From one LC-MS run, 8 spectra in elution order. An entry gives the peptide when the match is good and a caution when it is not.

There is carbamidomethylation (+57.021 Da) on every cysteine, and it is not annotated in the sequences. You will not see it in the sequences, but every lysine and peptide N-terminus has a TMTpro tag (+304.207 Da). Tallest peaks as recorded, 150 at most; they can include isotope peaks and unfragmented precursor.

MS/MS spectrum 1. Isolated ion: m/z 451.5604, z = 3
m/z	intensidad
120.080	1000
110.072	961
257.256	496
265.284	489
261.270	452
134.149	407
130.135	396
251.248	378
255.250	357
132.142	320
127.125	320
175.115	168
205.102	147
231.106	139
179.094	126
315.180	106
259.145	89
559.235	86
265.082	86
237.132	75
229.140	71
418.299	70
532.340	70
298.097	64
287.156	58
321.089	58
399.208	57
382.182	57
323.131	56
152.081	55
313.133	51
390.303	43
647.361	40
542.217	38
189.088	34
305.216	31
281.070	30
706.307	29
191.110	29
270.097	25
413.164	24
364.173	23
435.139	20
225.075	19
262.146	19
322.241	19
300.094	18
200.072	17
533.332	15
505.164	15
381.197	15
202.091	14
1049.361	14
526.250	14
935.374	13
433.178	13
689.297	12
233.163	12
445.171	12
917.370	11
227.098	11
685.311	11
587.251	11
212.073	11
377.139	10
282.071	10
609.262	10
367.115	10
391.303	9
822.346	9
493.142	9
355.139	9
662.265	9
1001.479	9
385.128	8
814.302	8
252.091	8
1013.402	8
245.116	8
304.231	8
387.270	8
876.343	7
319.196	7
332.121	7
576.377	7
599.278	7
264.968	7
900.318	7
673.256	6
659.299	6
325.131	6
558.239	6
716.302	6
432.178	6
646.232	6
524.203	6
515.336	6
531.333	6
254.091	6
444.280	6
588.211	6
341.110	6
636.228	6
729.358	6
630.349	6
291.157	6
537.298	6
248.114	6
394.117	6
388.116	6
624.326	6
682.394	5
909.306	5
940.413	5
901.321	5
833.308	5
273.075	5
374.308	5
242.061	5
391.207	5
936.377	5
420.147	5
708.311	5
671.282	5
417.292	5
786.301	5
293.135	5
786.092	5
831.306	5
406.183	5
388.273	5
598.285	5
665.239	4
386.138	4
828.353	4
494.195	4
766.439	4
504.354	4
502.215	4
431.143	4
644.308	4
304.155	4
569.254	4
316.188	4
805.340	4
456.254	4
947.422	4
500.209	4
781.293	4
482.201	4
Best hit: INDFCHSR
Est. probability: 99%
Other contenders: none close
Fragment ions: 110.072 -> Imm-H, 120.080 -> Imm-F, 127.125 -> tag reporter, 130.135 -> tag reporter, 132.142 -> tag reporter, 134.149 -> tag reporter, 175.115 -> y1, 262.146 -> y2, 367.115 -> CHS-H2O internal, 381.197 -> y3-H2O, 382.182 -> y3-NH3, 385.128 -> CHS internal, 390.303 -> a1, 391.303 -> a1 isotope, 399.208 -> y3, 418.299 -> b1, 504.354 -> a2, 532.340 -> b2, 542.217 -> y4-NH3, 559.235 -> y4, 630.349 -> b3-NH3, 647.361 -> b3, 706.307 -> y5, 917.370 -> y7-H2O, 935.374 -> y7, 936.377 -> y7 isotope

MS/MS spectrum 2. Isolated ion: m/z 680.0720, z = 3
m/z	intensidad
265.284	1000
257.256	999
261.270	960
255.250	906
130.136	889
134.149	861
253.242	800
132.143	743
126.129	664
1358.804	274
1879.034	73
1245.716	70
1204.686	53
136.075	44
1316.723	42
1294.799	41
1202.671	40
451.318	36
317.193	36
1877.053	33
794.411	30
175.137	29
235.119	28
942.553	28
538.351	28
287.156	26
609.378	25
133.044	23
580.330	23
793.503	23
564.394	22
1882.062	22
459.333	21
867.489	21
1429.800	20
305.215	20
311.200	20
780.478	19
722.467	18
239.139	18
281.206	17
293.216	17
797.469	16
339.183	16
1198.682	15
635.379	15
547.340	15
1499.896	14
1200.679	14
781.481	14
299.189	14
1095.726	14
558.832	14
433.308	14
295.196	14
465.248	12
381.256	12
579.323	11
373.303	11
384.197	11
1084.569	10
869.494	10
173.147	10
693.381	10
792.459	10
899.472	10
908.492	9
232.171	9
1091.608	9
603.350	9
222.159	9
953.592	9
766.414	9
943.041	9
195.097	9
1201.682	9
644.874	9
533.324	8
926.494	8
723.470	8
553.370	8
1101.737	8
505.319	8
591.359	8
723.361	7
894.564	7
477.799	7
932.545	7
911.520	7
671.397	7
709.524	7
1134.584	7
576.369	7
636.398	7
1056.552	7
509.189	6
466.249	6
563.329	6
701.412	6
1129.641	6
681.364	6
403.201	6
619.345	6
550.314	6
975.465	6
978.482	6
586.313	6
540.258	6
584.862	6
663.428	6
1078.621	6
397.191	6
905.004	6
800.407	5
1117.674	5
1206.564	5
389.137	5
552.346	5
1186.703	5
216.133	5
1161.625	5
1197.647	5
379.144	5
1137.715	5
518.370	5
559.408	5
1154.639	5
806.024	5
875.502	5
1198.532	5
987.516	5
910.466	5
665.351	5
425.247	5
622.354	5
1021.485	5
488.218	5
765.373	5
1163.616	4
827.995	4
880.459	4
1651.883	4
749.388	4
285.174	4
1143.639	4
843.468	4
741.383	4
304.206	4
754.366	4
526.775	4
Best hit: KTDYEALASK
Est. probability: 90%
Other contenders: none close
Fragment ions: 126.129 -> tag reporter, 130.136 -> tag reporter, 132.143 -> tag reporter, 134.149 -> tag reporter, 136.075 -> Imm-Y, 433.308 -> y1-H2O, 451.318 -> y1, 538.351 -> y2, 550.314 -> b4-NH3^2+, 558.832 -> b4^2+, 609.378 -> y3, 709.524 -> a1, 722.467 -> y4, 723.470 -> y4 isotope, 793.503 -> y5, 953.592 -> b3, 1245.716 -> b5, 1316.723 -> b6, 1429.800 -> b7

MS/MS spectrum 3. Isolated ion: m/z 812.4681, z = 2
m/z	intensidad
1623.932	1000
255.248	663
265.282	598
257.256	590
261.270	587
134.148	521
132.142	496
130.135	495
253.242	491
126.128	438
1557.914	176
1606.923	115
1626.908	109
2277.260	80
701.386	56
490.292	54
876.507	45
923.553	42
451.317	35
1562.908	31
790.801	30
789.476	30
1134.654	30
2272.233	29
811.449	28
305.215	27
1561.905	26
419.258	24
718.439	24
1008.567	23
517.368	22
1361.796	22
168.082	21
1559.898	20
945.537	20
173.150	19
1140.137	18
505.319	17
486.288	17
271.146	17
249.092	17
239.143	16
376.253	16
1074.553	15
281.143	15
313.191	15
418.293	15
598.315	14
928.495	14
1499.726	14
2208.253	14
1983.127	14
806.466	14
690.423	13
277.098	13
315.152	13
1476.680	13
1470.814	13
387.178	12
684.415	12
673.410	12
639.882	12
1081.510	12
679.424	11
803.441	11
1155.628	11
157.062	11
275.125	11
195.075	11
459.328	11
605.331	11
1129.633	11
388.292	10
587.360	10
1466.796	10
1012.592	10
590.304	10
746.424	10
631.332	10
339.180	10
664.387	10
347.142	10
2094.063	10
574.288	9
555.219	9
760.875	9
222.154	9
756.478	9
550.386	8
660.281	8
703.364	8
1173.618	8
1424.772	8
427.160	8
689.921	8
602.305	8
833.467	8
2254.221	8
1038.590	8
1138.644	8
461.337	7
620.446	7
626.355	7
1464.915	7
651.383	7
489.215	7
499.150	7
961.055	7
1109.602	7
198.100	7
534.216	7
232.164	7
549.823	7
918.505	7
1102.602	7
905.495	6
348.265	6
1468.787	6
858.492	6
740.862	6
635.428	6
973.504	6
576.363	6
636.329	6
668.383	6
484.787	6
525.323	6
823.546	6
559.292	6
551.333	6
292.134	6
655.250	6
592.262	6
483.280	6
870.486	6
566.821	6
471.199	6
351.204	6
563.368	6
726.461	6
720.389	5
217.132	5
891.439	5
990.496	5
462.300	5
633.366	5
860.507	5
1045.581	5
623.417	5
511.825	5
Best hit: ANPNPFEVK
Est. probability: 90%
Other contenders: none close
Fragment ions: 126.128 -> tag reporter, 130.135 -> tag reporter, 132.142 -> tag reporter, 134.148 -> tag reporter, 305.215 -> intact tag, 376.253 -> b1, 451.317 -> y1, 462.300 -> a2, 490.292 -> b2, 550.386 -> y2, 679.424 -> y3, 701.386 -> b4, 923.553 -> y5, 928.495 -> b6-NH3, 1074.553 -> b7, 1134.654 -> y7, 1155.628 -> b8-H2O, 1173.618 -> b8, 1623.932 -> precursor

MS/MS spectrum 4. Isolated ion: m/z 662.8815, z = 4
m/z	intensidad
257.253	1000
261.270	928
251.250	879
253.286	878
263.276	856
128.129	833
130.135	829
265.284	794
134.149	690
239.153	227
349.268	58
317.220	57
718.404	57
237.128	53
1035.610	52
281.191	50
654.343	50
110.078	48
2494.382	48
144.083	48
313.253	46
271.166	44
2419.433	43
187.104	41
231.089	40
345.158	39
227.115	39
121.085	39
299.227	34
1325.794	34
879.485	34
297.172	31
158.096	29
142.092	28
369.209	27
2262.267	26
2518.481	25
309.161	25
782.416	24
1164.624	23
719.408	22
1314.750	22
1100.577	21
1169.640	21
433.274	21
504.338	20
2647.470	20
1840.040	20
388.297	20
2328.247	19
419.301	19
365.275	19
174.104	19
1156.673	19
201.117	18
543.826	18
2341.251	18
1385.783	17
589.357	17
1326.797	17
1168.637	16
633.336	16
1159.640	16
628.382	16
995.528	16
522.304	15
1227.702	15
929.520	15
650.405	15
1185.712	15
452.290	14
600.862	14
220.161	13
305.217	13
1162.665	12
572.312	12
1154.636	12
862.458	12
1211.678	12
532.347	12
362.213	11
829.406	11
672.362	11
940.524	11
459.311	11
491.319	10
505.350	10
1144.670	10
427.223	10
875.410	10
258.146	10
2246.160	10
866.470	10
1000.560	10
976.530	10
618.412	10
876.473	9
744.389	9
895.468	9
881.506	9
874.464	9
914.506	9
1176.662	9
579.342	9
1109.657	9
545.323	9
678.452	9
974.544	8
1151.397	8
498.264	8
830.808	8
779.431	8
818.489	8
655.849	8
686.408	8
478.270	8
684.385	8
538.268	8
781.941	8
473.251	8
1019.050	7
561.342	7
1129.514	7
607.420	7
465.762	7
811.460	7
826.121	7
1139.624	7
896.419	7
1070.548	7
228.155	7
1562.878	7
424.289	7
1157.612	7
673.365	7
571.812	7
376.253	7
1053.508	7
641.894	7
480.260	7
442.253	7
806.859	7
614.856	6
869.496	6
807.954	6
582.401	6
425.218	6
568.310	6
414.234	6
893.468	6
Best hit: FSDKVEAIDVEEAKR
Est. probability: 90%
Other contenders: none close
Fragment ions: 128.129 -> tag reporter, 130.135 -> tag reporter, 134.149 -> tag reporter, 305.217 -> intact tag, 424.289 -> a1, 543.826 -> b4^2+, 607.420 -> y2, 654.343 -> b3, 678.452 -> y3, 684.385 -> b7-H2O^2+, 781.941 -> y11^2+, 1035.610 -> y6, 1185.712 -> b5, 1314.750 -> b6, 1385.783 -> b7, 1562.878 -> y11

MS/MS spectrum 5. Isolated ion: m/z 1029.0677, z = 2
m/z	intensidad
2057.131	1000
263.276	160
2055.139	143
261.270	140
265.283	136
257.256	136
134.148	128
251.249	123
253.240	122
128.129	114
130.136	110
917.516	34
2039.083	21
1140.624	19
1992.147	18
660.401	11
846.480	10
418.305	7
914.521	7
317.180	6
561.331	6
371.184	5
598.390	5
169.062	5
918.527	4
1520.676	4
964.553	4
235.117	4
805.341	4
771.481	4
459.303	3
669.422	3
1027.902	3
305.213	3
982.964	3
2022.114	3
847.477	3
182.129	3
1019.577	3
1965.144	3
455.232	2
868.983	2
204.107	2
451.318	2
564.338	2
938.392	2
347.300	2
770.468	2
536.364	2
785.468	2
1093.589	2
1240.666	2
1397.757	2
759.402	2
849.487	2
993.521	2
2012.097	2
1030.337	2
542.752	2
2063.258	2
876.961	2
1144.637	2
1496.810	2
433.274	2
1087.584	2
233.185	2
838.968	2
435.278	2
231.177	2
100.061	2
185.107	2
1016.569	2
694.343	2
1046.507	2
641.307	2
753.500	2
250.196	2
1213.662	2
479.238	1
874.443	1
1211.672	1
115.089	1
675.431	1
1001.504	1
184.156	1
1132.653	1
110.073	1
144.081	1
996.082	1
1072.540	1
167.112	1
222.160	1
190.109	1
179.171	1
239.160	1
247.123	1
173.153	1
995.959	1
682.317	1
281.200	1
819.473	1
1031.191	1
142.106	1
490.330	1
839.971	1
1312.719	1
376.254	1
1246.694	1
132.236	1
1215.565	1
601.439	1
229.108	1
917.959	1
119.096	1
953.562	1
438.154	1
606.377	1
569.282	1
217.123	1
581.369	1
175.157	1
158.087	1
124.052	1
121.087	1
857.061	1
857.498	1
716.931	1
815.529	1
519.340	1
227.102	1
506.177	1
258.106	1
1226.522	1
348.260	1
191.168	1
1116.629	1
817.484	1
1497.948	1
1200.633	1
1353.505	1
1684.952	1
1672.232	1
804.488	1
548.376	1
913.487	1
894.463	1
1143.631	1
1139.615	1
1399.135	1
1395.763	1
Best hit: AGQVWAPEGSTAFK
Est. probability: 60%
Other contenders: none close
Fragment ions: 128.129 -> tag reporter, 130.136 -> tag reporter, 134.148 -> tag reporter, 305.213 -> intact tag, 348.260 -> a1, 376.254 -> b1, 433.274 -> b2, 451.318 -> y1, 561.331 -> b3, 581.369 -> y2-NH3, 598.390 -> y2, 660.401 -> b4, 669.422 -> y3, 770.468 -> y4, 846.480 -> b5, 847.477 -> b5 isotope, 857.498 -> y5, 914.521 -> y6, 917.516 -> b6, 918.527 -> b6 isotope, 1140.624 -> y8, 1143.631 -> b8, 1200.633 -> b9, 1211.672 -> y9, 1397.757 -> y10, 1496.810 -> y11, 2057.131 -> precursor

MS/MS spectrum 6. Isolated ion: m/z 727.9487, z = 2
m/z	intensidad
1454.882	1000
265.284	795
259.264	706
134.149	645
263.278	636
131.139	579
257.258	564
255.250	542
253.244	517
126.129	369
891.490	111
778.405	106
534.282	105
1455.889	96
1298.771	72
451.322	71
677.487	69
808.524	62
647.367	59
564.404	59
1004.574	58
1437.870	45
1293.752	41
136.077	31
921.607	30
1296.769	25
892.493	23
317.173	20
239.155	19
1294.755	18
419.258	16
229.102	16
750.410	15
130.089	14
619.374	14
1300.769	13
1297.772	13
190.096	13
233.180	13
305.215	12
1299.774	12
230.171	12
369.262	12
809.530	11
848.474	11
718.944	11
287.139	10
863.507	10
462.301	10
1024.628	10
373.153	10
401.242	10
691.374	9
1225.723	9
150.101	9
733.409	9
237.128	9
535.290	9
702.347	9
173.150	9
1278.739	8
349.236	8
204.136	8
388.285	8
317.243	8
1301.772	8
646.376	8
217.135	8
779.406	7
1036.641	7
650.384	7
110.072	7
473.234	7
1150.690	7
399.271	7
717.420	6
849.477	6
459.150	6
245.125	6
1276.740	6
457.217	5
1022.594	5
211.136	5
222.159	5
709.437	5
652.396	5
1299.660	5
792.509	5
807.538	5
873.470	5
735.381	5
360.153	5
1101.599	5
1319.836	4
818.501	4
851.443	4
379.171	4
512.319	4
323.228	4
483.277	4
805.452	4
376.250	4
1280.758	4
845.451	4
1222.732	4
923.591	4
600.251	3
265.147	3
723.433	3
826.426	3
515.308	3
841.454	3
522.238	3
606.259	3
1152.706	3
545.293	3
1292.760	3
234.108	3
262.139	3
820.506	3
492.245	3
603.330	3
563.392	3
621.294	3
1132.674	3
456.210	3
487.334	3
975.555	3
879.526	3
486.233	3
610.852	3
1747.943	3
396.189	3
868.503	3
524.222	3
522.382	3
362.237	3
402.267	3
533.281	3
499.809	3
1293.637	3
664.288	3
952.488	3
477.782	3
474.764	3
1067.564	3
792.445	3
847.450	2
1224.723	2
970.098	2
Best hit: NDIMLIK
Est. probability: 85%
Other contenders: none close
Fragment ions: 126.129 -> tag reporter, 131.139 -> tag reporter, 134.149 -> tag reporter, 305.215 -> intact tag, 419.258 -> b1, 451.322 -> y1, 534.282 -> b2, 535.290 -> b2 isotope, 564.404 -> y2, 619.374 -> a3, 647.367 -> b3, 677.487 -> y3, 718.944 -> precursor-H2O^2+, 750.410 -> a4, 778.405 -> b4, 779.406 -> b4 isotope, 808.524 -> y4, 809.530 -> y4 isotope, 873.470 -> b5-H2O, 891.490 -> b5, 892.493 -> b5 isotope, 921.607 -> y5, 1004.574 -> b6, 1036.641 -> y6, 1454.882 -> precursor, 1455.889 -> precursor isotope

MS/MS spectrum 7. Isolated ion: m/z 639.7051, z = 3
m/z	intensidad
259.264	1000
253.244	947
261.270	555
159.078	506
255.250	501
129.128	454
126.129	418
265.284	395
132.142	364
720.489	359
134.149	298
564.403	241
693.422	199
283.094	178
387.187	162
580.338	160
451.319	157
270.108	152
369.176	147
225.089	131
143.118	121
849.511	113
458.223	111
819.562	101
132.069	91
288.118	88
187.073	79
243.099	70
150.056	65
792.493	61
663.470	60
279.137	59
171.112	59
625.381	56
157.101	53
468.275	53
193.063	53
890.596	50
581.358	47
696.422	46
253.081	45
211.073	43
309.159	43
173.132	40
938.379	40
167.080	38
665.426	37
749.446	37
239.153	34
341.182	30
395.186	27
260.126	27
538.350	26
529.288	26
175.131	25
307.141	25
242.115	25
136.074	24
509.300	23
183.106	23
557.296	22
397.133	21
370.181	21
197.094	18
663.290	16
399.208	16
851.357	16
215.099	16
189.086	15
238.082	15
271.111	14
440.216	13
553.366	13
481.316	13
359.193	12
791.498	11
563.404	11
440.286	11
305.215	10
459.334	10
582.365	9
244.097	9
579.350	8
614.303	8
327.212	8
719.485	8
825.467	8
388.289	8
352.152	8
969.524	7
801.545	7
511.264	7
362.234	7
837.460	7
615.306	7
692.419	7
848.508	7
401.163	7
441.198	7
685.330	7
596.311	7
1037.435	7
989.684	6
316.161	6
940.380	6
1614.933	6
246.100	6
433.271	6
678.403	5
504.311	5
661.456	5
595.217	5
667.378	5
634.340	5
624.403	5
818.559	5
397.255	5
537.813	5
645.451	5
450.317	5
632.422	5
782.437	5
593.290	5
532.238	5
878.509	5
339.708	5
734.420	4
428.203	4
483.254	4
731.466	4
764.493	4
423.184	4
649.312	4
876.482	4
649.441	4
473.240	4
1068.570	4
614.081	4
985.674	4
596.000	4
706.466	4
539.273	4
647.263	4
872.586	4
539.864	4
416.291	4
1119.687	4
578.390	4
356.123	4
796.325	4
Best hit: GFALVGVGSEASSK
Est. probability: 90%
Other contenders: none close
Fragment ions: 126.129 -> tag reporter, 129.128 -> tag reporter, 132.142 -> tag reporter, 134.149 -> tag reporter, 305.215 -> intact tag, 339.708 -> y4-H2O^2+, 362.234 -> b1, 451.319 -> y1, 509.300 -> b2, 538.350 -> y2, 580.338 -> b3, 625.381 -> y3, 665.426 -> a4, 678.403 -> y4-H2O, 693.422 -> b4, 696.422 -> y4, 764.493 -> a5, 792.493 -> b5, 825.467 -> y5, 849.511 -> b6

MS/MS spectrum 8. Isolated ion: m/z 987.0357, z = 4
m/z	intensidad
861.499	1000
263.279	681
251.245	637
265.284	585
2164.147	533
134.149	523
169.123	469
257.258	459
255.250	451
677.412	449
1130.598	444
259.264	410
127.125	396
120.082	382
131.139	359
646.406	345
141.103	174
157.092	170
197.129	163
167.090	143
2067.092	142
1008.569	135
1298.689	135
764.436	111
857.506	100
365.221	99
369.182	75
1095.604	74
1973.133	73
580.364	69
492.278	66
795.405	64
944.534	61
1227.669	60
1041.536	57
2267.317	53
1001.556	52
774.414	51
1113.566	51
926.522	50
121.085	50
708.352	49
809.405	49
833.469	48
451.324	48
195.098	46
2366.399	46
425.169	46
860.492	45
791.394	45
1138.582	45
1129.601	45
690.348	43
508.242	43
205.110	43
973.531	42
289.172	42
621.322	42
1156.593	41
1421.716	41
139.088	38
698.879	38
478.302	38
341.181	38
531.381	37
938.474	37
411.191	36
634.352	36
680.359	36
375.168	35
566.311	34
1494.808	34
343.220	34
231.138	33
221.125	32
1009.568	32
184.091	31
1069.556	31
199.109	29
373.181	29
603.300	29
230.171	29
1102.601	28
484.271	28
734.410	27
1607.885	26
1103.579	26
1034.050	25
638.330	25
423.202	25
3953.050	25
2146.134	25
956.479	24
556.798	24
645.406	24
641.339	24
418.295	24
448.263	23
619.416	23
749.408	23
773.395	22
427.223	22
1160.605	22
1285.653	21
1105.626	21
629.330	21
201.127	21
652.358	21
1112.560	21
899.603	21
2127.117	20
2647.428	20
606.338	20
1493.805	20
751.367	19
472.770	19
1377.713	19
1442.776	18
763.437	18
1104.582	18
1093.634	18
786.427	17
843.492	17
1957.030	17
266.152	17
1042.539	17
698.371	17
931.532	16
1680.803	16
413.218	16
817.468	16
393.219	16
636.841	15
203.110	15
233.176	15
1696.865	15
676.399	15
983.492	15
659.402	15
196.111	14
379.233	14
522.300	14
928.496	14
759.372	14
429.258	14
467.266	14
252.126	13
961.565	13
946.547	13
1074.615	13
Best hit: ILDPNSGEPAPVLSSPPPTDLSTFLSFPSPEK
Est. probability: 99%
Other contenders: none close
Fragment ions: 120.082 -> Imm-F, 121.085 -> Imm-F isotope, 127.125 -> tag reporter, 131.139 -> tag reporter, 134.149 -> tag reporter, 418.295 -> b1, 451.324 -> y1, 478.302 -> PAPVL internal, 508.242 -> PPPTD internal, 531.381 -> b2, 580.364 -> y2, 621.322 -> PPPTDL internal, 646.406 -> b3, 659.402 -> y3-H2O, 677.412 -> y3, 764.436 -> y4, 843.492 -> y5-H2O, 857.506 -> b5, 861.499 -> y5, 926.522 -> b6-H2O, 928.496 -> y14-NH3^2+, 944.534 -> b6, 1001.556 -> b7, 1008.569 -> y6, 1009.568 -> y6 isotope, 1034.050 -> y16^2+, 1095.604 -> y7, 1102.601 -> a8, 1113.566 -> b8-NH3, 1130.598 -> b8, 1160.605 -> y19-H2O^2+, 1227.669 -> b9, 1298.689 -> b10, 1377.713 -> b11-H2O, 1494.808 -> b12, 1607.885 -> b13, 2067.092 -> y16, 2146.134 -> y17-H2O, 2164.147 -> y17, 2647.428 -> y22

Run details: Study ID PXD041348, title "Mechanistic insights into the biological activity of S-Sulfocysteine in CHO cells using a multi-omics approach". The origin of the sample is Cricetulus griseus. Sample details: run type: fraction series; strain: CHO-K1 GS; material: cells; extract: tryptic peptides, high pH reversed-phase fraction; fraction: fraction 3. Digestion of the proteins employed trypsin. The data come from timsTOF Pro.